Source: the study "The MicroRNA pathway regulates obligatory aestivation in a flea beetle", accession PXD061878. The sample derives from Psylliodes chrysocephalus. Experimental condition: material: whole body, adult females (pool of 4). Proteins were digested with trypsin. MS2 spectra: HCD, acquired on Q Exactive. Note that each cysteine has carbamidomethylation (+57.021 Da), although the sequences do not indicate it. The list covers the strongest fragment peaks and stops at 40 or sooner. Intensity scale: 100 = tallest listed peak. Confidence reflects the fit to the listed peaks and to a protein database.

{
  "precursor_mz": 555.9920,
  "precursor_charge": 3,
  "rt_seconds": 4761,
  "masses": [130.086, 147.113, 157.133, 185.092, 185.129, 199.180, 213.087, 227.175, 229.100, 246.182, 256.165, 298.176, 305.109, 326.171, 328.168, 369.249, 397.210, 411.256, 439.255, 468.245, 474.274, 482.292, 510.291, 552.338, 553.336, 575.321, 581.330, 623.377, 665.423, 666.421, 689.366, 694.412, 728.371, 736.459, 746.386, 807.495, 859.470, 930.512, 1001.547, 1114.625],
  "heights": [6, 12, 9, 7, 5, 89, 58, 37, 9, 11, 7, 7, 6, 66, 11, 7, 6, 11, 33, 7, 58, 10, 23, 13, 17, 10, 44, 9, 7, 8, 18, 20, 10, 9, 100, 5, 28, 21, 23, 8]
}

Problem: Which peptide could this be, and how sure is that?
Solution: ILPDILAAIGNTPMVK (very high, 99%)

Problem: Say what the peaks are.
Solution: y1-NH3 = 130.086; y1 = 147.113; LA-CO internal = 157.133; PD-CO internal = 185.092; LA internal = 185.129; a2 = 199.180; PD internal = 213.087; b2 = 227.175; PM internal = 229.100; y2 = 246.182; LAA internal = 256.165; LPD internal = 326.171; PMV internal = 328.168; ILAA internal = 369.249; b4 = 439.255; y4 = 474.274; PDILA internal = 510.291; b5 = 552.338; y5 = 575.321; PDILAA internal = 581.330; b6 = 665.423; y6 = 689.366; y7-H2O = 728.371; b7 = 736.459; y7 = 746.386; b8 = 807.495; y8 = 859.470; y9 = 930.512; y10 = 1001.547; y11 = 1114.625